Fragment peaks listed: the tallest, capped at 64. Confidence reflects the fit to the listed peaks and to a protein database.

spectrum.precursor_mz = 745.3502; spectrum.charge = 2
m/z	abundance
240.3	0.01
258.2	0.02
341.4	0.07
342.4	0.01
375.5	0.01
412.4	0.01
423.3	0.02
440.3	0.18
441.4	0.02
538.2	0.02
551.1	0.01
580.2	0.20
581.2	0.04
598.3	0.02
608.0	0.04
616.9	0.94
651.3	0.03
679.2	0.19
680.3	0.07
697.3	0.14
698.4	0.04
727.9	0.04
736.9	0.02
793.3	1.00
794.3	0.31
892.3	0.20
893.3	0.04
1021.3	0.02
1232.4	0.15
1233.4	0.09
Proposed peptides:
#1 EQPNEVPSAYEAR (99%)
PTMs: none
Calculated monoisotopic mass: 1488.6845 Da
Error: +0.9 ppm
Share of listed intensity explained: 77%
Backbone bonds with an ion: 5 of 12
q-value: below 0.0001
Taxon: Bemisia tabaci
Precursor neutral mass: 1488.686 Da
Peak labels:
  538.2 y4
  580.2 b5-H2O
  598.3 b5
  616.9 y11(2+)
  679.2 b6-H2O or y6-NH3
  697.3 b6
  698.4 b6 13C
  793.3 y7
  892.3 y8
  893.3 y8 13C
  1021.3 y9
  1232.4 y11
  1233.4 y11 13C

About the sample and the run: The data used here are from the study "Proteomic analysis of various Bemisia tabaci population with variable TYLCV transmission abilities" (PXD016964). The sample was taken from Bemisia tabaci. Sample details: material: whole adult insects; medium: cotton seedlings. Proteolysis was carried out with trypsin. Measured on LTQ Orbitrap Velos. Fragment m/z values are accurate only to about 0.5.